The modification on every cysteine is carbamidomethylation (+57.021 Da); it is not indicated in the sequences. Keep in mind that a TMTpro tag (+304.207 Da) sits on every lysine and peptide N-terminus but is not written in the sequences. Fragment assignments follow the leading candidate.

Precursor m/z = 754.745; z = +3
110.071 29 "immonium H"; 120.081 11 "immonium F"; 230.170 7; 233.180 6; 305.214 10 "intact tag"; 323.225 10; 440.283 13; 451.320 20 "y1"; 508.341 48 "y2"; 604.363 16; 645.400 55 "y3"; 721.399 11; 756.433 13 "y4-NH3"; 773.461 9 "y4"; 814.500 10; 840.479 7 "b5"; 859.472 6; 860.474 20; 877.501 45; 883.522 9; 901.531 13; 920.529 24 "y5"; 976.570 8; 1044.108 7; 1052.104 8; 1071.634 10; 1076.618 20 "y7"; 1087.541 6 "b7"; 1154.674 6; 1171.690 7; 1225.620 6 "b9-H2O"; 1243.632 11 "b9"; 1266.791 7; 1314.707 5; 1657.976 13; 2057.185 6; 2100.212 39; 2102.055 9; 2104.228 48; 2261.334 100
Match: LGTTYSCVGVFQHGK
Chance of being right: 0.99
Modified residues: only the fixed ones
Cleavages seen: 9 of 14
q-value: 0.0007
Peptide ends: one end was not made by the enzyme
Order not fixed by the main ion series: L1-Y5, S6-C7

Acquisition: The sample derives from Rattus norvegicus. Recorded for this sample: material: hippocampus; time: aged (70 weeks old at start); tmt mix: ethanol gavage and water gavage rats; fraction: 19. Digested with trypsin. For these measurements the instrument was Q Exactive HF.